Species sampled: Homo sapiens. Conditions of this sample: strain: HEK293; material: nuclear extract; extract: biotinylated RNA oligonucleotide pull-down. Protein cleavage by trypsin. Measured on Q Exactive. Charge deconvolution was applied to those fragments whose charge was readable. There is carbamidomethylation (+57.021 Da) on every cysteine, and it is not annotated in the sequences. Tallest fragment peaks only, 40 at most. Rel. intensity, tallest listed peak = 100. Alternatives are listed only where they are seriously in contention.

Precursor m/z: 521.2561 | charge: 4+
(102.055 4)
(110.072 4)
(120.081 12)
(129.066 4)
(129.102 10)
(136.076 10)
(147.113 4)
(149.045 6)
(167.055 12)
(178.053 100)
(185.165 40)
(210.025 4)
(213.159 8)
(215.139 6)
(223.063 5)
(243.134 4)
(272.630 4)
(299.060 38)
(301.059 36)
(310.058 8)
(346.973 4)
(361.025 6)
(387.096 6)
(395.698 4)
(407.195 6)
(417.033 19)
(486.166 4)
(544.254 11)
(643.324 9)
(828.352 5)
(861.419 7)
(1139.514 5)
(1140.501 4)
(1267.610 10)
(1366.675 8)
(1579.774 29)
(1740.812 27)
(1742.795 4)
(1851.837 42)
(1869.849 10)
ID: VIECDVVKDYAFVHMEK, very high
PTMs: only the fixed ones | Molecular formula: C93H144N22O28S2 | Mass error: -0.4 ppm | Share of listed intensity explained: 45% | Backbone bonds with an ion: 11 of 16 | Protein: RNA-binding protein 14 (RBM14, Q96PK6) | Protein's organism: Homo sapiens | Residues the ladder does not order: V1-I2, C4-V6, D9-Y10, M15-E16
Fragment ions:
* 102.06 = imm. E
* 110.07 = imm. H
* 120.08 = imm. F
* 129.10 = y1-H2O+
* 136.08 = imm. Y
* 147.11 = y1+
* 185.17 = a2+
* 213.16 = b2+
* 215.14 = internal IE-CO
* 243.13 = internal IE
* 272.63 = y4++
* 395.70 = y6++
* 407.20 = y3+
* 544.25 = y4+
* 643.32 = y5+
* 861.42 = y7+
* 1139.51 = y9+
* 1267.61 = y10+
* 1366.68 = y11+
* 1740.81 = y14+
* 1851.84 = y15-H2O+
* 1869.85 = y15+